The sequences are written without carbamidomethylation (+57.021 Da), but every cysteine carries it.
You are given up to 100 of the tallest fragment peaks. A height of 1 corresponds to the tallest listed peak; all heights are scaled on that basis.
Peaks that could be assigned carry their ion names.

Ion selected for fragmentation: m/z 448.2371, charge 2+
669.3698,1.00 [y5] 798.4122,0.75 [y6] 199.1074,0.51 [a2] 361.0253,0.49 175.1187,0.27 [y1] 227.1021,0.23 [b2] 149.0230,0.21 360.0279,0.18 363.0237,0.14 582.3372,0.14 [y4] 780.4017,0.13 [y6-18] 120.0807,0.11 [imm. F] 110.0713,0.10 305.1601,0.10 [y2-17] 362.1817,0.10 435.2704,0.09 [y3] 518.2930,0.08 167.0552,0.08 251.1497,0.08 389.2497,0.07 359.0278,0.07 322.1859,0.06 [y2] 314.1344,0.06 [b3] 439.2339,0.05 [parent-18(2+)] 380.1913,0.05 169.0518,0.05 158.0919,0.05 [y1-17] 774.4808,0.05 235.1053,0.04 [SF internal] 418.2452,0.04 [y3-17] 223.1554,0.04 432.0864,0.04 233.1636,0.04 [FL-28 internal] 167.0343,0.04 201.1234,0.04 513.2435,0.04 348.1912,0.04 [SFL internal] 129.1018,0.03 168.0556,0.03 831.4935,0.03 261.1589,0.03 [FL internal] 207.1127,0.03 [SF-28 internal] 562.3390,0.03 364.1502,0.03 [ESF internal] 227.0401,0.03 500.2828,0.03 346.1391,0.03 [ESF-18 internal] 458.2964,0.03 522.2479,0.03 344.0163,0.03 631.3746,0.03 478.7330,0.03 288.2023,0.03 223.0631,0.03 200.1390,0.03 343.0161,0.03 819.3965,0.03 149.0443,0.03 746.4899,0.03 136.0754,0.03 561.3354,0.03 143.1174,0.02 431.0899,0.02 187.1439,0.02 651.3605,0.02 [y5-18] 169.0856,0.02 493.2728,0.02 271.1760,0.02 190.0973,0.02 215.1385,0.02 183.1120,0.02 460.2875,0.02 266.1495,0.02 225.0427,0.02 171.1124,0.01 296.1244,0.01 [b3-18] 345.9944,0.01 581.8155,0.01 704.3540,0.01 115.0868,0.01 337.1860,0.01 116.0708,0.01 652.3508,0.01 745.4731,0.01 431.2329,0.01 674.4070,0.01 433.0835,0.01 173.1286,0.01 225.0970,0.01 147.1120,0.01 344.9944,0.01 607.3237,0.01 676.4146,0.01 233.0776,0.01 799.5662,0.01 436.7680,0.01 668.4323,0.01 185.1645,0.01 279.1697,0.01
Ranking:
#1 PESFLFR (prob. 99%)
Formula: C43H62N10O11; Protein match: DISP complex protein LRCH3 (LRCH3, Q96II8); Residues: 609-615; Measured neutral mass: 894.460 Da; Stretches of unproven order: none

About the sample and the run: The sample under study is from Homo sapiens. Protease: trypsin. Which fragmentation method? HCD.